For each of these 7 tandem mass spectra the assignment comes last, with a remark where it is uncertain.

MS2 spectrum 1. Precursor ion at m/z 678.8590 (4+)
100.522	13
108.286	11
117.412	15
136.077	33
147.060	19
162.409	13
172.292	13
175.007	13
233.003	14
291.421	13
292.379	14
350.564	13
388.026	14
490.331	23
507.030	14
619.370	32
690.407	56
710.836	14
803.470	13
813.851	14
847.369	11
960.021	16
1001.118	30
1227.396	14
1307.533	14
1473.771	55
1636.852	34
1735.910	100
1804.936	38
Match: [TMT6plex]-NVDK[TMT6plex]NDEAEYVC[Propionamide]IAENK[TMT6plex] (confidence 90%)
Fragment ions: 1735.910 is b11 | 690.407 is y4 | 1473.771 is b9 | 1636.852 is b10 | 136.077 is imm Y | 619.370 is y3 | 490.331 is y2

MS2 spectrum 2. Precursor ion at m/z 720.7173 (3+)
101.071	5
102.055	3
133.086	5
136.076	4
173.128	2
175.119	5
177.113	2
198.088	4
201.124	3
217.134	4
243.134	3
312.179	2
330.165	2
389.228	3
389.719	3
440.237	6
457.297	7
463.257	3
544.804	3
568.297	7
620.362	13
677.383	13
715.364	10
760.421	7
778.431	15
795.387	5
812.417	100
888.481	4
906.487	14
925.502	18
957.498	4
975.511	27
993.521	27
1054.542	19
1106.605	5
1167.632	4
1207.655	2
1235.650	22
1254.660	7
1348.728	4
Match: [TMT6plex]-NLYGTQSLELPFQGAHR (confidence 99%)
Fragment ions: 812.417 is y7 | 993.521 is b7 | 975.511 is b7-H2O | 1235.650 is b9 | 1054.542 is y9 | 925.502 is y8 | 778.431 is b5 | 906.487 is b6 | 620.362 is b3 | 677.383 is b4 | 715.364 is y6 | 457.297 is b2 | 760.421 is b5-H2O | 568.297 is y5 | 1254.660 is y11 | 440.237 is y4 | 175.119 is y1 | 1106.605 is b8 | 795.387 is y7-NH3 | 101.071 is imm Q | 1348.728 is b10 | 1167.632 is y10 | 136.076 is imm Y | 888.481 is b6-H2O | 201.124 is int. SL | 243.134 is int. LE | 102.055 is imm E | 463.257 is y8++ | 330.165 is int. SLE | 173.128 is int. SL-CO | 312.179 is y2 | 1207.655 is a9

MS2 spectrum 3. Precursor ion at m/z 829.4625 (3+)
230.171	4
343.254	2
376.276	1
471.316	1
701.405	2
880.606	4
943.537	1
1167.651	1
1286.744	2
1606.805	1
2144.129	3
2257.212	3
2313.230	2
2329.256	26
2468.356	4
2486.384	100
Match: [TMT6plex]-LQTELEQEYQDK[TMT6plex]FK[TMT6plex] (confidence 90%)
Fragment ions: 2486.384 is parent | 880.606 is y3 | 230.171 is intact tag | 2144.129 is y13 | 343.254 is b1 | 1286.744 is y6 | 701.405 is b4 | 1606.805 is b11 | 376.276 is y1 | 471.316 is b2 | 943.537 is b6

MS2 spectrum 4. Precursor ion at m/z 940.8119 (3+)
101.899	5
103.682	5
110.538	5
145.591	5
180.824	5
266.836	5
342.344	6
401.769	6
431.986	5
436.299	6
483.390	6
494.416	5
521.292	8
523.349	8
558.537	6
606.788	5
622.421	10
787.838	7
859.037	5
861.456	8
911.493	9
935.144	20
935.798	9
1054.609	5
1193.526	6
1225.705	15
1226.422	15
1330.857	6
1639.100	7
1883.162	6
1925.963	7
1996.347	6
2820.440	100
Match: [TMT6plex]-QYPWGVVQVENENHC[Propionamide]DFVK[TMT6plex] (confidence 60%)
Fragment ions: 935.144 is parent-NH3+++ | 622.421 is y3 | 911.493 is y5 | 521.292 is b2 | 861.456 is b5

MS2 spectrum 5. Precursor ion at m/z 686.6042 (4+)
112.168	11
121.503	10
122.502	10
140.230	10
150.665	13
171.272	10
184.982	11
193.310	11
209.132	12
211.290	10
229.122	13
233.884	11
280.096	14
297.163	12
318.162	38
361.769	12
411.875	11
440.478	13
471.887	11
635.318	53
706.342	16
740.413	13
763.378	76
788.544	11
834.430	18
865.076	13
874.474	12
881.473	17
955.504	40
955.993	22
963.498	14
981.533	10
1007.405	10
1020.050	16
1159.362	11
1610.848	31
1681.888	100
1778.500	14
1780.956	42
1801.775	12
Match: [TMT6plex]-ATLQEVVGLHSDMAVEAGAPYAER (confidence 90%)
Fragment ions: 1681.888 is b14 | 763.378 is y7 | 635.318 is y5 | 1780.956 is b15 | 955.504 is b16++ | 318.162 is y5++ | 1610.848 is b13 | 740.413 is b12++

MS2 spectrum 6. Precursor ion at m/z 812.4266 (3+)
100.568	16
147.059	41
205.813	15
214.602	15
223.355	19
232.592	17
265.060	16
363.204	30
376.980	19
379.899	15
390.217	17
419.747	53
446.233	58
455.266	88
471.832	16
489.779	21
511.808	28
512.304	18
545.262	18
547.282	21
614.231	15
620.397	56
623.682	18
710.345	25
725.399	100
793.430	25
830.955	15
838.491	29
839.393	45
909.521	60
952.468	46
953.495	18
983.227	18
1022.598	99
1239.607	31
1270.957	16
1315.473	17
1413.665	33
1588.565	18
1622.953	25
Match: [TMT6plex]-TPPEAIALC[Propionamide]SSLLEYTPSSR (confidence 99%)
Fragment ions: 725.399 is b5 | 1022.598 is b8 | 909.521 is b7 | 446.233 is y4 | 952.468 is y8 | 839.393 is y7 | 1413.665 is y12 | 1239.607 is y11 | 838.491 is b6 | 710.345 is y6 | 547.282 is y5

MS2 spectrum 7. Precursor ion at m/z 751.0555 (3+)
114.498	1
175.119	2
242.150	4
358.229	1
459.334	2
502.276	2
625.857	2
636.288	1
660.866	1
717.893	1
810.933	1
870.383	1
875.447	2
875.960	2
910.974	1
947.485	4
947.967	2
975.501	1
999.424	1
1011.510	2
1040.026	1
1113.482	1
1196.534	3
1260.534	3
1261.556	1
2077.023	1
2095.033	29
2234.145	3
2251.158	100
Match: [TMT6plex]-QFEEEK[TMT6plex]ANWEAQQR (confidence 90%)
Fragment ions: 2251.158 is parent | 947.485 is y13++ | 175.119 is y1 | 875.447 is b10++ | 502.276 is y4 | 810.933 is b9++ | 358.229 is b1 | 2077.023 is b13 | 910.974 is b11++ | 717.893 is b8++ | 660.866 is b7++

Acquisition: The sample under study is from Mus musculus. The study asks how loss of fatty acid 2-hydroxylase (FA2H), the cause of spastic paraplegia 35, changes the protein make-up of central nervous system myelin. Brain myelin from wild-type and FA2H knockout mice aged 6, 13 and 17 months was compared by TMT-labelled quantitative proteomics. The proteins were cleaved with trypsin. Run on LTQ Orbitrap Velos. Peaks come from MaxQuant's processed lists, in which most multiply charged fragments are given as 1+.